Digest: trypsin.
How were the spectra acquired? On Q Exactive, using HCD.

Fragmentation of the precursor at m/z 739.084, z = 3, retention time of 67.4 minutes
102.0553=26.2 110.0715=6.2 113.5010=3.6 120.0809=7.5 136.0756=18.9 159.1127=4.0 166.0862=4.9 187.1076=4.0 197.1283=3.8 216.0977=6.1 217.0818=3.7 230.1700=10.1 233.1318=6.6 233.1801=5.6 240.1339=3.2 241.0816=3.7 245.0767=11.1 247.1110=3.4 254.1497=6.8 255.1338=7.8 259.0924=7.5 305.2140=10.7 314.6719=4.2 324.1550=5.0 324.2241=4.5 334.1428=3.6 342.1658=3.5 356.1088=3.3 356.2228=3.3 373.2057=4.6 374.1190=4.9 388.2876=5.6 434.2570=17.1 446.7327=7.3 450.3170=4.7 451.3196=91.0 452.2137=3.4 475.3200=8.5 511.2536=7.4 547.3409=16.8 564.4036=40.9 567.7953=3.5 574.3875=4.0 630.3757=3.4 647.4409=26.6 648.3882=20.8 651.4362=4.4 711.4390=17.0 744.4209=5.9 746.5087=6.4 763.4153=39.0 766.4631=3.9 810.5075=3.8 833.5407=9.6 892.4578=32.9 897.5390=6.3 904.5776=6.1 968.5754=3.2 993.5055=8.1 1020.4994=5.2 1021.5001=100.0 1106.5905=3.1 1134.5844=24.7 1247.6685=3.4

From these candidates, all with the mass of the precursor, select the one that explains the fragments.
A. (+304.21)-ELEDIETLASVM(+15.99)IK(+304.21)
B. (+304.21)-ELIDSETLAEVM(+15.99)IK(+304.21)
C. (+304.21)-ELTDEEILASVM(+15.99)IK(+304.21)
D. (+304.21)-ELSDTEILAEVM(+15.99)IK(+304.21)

(+304.21)-ELTDEEILASVM(+15.99)IK(+304.21), candidate C.

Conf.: 99%
Fragment ions:
m/z 451.3196: y1+
m/z 564.4036: y2+
m/z 711.4390: y3+
m/z 356.2228: y3++
m/z 810.5075: y4+
m/z 897.5390: y5+
m/z 968.5754: y6+
m/z 434.2570: b1+
m/z 547.3409: b2+
m/z 648.3882: b3+
m/z 763.4153: b4+
m/z 892.4578: b5+
m/z 1021.5001: b6+
m/z 1134.5844: b7+
m/z 1247.6685: b8+
m/z 647.4409: y3-CH4SO+
m/z 324.2241: y3-CH4SO++
m/z 746.5087: y4-CH4SO+
m/z 833.5407: y5-CH4SO+
m/z 904.5776: y6-CH4SO+
m/z 630.3757: b3-H2O+
m/z 993.5055: a6+
m/z 1106.5905: a7+
m/z 159.1127: internal SV-CO
m/z 187.1076: internal SV
m/z 217.0818: internal TD
m/z 241.0816: internal EE-H2O
m/z 245.0767: internal DE
m/z 247.1110: internal VM(+15.99)
m/z 259.0924: internal EE
m/z 334.1428: internal SVM(+15.99)
m/z 356.1088: internal DEE-H2O
m/z 374.1190: internal DEE
m/z 102.0553: immonium E
m/z 305.2140: whole tag